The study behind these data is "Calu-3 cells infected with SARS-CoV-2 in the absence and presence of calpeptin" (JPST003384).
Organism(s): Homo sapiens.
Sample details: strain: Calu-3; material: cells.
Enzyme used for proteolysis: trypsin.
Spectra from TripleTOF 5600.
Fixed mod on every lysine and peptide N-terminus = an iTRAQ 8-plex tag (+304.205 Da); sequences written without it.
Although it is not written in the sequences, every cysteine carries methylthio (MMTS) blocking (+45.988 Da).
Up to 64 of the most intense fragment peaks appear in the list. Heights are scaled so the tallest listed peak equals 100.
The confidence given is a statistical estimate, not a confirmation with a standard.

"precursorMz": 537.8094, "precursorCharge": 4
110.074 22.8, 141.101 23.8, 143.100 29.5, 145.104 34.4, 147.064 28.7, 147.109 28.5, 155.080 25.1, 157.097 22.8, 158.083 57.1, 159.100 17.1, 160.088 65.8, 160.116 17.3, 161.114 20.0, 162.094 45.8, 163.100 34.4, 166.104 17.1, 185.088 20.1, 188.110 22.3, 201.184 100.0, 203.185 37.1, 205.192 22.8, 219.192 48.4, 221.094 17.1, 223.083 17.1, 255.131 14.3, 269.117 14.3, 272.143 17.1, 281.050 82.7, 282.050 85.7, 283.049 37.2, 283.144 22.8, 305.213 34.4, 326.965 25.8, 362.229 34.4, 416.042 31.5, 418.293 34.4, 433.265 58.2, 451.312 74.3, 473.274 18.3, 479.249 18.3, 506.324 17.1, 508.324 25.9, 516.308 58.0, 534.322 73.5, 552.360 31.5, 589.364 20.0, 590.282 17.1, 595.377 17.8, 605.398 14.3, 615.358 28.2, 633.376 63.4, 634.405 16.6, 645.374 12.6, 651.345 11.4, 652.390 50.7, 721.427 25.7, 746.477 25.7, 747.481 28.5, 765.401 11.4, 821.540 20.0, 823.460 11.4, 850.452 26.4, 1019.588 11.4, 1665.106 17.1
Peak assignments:
- 451.31: y1
- 595.38: y3
- 652.39: y4
- 1019.59: y8
- 362.23: b1
- 433.27: b2
- 534.32: b3
- 633.38: b4
- 746.48: b5
- 516.31: b3-H2O
- 506.32: a3
- 305.21: whole tag
Call: GATVLPANTPGNVGSGK (confidence 99%)
Formula: C79[13C]14H158N26[15N]2O29; Calculated monoisotopic mass: 2147.2160 Da; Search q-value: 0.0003; From protein: Oxysterol-binding protein 1 (OSBP, P22059); Organism: Homo sapiens; Order taken from the database: P6-T9, P10-V13, S15-G16